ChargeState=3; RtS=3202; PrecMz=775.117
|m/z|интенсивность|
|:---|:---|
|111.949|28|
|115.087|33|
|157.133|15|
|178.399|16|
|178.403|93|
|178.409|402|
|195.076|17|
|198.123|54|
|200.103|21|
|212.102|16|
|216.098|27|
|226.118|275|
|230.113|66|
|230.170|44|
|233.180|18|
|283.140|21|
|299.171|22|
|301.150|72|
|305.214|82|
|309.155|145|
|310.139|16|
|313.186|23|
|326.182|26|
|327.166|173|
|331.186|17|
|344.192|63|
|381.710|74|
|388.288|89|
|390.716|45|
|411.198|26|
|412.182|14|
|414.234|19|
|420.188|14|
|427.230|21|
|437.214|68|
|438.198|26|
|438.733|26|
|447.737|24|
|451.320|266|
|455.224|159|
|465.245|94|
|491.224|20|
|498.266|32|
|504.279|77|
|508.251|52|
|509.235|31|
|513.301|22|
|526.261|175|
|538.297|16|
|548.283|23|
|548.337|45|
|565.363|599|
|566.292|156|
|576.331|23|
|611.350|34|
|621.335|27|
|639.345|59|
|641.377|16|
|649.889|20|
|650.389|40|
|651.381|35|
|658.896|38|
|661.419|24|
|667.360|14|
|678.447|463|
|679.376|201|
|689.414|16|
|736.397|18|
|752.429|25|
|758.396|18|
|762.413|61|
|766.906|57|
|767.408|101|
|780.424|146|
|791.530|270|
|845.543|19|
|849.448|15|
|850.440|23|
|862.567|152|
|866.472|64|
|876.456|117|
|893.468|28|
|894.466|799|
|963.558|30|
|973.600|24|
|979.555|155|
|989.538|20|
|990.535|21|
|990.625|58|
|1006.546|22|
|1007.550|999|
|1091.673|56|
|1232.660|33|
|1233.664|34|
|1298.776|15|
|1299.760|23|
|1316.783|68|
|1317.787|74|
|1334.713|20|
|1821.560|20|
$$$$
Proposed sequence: (+304.21)-C(+57.02)TLTNIPQTQALLNK(+304.21) (99%)
Modified residues: a TMTpro tag on the N-terminus, carbamidomethylation on C1 and a TMTpro tag on K15 | Molecular formula: C89[13C]14H177N23[15N]4O30S | Theoretical neutral mass: 2322.3226 Da | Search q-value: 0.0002 | Protein: Protein transport protein Sec24B (SEC24B, O95487) | Location: 562-576 | Order not shown by the fragments: P7-Q8
Ion assignments: y1 = 451.320, y2 = 565.363, y3 = 678.447, y4 = 791.530, y5 = 862.567, y6 = 990.625, y7 = 1091.673, y9 = 1316.783, y9 2+ = 658.896, b1 = 465.245, b2 = 566.292, b3 = 679.376, b4 = 780.424, b5 = 894.466, b6 = 1007.550, b8 = 1232.660, y2-NH3 = 548.337, y3-NH3 = 661.419, y5-NH3 = 845.543, y6-NH3 = 973.600, y9-H2O = 1298.776, y9-NH3 = 1299.760, y9-H2O 2+ = 649.889, b2-H2O = 548.283, b4-H2O = 762.413, b5-H2O = 876.456, b6-H2O = 989.538, a2 = 538.297, a3 = 651.381, a4 = 752.429, a5 = 866.472, a6 = 979.555, internal PQ-CO = 198.123, internal QA = 200.103, internal QT-H2O = 212.102, internal TN = 216.098, internal PQ = 226.118, internal QT = 230.113, internal TQA-H2O = 283.140, internal TQA = 301.150, internal PQT-H2O = 309.155, internal QAL = 313.186, internal PQT = 327.166, internal TQAL = 414.234, internal PQTQ = 455.224, internal PQTQA = 526.261, internal PQTQAL = 639.345, whole tag = 305.214, b6-H2O isotope = 990.535, b8 isotope = 1233.664, y9 isotope = 1317.787

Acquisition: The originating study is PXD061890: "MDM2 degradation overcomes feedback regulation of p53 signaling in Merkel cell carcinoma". The sample material stems from Homo sapiens. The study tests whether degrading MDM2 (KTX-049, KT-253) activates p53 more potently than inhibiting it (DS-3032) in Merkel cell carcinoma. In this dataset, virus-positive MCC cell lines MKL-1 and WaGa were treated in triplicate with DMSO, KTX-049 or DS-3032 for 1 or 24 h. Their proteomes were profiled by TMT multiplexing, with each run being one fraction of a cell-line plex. Cells lysed in 8 M urea/EPPS, reduced (TCEP), alkylated (iodoacetamide), methanol-chloroform precipitated, trypsin digested, TMT labelled and fractionated; analysed on Orbitrap Fusion Lumos. The digesting enzyme was trypsin. The mass spectrometer used was Orbitrap Fusion Lumos, with HCD as the fragmentation method.